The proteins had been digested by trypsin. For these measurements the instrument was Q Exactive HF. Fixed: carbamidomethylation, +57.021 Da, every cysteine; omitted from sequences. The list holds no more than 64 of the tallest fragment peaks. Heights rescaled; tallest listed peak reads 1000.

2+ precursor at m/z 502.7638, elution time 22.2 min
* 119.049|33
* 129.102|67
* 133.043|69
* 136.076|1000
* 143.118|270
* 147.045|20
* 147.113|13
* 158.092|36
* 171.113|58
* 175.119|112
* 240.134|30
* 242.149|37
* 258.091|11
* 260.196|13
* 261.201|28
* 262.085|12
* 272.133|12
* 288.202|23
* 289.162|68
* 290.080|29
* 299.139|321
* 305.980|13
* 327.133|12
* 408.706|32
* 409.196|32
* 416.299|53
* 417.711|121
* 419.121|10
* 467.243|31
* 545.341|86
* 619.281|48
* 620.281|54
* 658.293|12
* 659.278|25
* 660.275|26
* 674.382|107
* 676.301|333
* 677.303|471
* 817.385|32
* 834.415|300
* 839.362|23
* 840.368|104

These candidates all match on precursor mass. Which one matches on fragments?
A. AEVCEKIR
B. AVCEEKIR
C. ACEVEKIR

B = AVCEEKIR.

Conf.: almost certain, 99%
Marked peaks: 133.043 = imm. C(cam), 143.118 = a2, 158.092 = y1-NH3, 171.113 = b2, 175.119 = y1, 288.202 = y2, 408.706 = y6-H2O^2, 409.196 = y6-NH3^2, 416.299 = y3, 417.711 = y6^2, 419.121 = int. CEE, 467.243 = y7^2, 545.341 = y4, 674.382 = y5, 817.385 = y6-NH3, 834.415 = y6